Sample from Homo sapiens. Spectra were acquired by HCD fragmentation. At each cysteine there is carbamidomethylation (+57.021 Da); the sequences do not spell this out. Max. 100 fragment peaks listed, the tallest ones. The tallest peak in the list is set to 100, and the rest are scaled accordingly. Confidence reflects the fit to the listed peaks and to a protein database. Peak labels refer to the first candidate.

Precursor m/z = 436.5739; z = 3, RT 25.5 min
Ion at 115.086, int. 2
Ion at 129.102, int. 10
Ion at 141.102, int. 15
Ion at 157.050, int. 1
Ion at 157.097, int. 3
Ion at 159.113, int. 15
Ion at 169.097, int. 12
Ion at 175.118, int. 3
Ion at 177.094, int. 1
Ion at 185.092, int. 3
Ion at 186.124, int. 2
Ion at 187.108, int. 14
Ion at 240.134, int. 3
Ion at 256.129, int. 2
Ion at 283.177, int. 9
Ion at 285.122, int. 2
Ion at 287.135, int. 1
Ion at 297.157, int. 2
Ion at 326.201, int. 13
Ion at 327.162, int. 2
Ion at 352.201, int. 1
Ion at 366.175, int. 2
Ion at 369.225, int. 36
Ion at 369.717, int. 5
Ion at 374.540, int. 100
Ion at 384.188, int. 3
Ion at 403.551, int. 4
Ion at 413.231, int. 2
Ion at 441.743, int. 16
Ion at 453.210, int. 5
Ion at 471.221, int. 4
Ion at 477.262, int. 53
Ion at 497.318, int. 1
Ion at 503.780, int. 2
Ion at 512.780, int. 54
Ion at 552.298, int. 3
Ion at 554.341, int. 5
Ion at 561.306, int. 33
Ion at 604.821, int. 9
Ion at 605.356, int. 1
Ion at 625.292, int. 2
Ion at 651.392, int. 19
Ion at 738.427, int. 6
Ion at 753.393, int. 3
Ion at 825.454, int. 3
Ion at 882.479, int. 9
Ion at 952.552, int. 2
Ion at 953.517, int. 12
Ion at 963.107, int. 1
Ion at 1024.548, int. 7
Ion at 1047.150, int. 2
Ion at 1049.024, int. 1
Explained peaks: 374.54: y(12)^3, 512.78: y(11)^2, 477.26: y(10)^2, 369.23: y(3), 561.31: y(12)^2, 651.39: y(6), 441.74: y(9)^2, 159.11: a(2), 187.11: b(2), 326.20: y(6)^2, 953.52: y(10), 169.10: b(2)-H2O, 882.48: y(9), 283.18: int(PGK), 604.82: y(13)^2, 1024.55: y(11), 738.43: y(7), 554.34: y(5), 369.72: y(7)^2, 403.55: y(13)^3, 471.22: int(PAAGSS), 384.19: int(PAAGS), 157.10: int(SP-CO), 825.45: y(8), 240.13: int(PAA), 175.12: y(1), 185.09: int(SP), 552.30: y(12)-H2O^2, 413.23: y(8)^2, 256.13: int(SPA), 297.16: int(PAAG), 503.78: y(11)-H2O^2, 186.12: int(GK), 287.14: int(AAGS), 497.32: y(4), 352.20: y(3)-NH3
Peptide call: VSPAAGSSPGKPPR
Est. probability: 0.99
Close rivals: none found
Chemical formula: C56H94N18O18
Intensity explained: 90%
Measured neutral mass: 1306.700 Da
Stretches of unproven order: none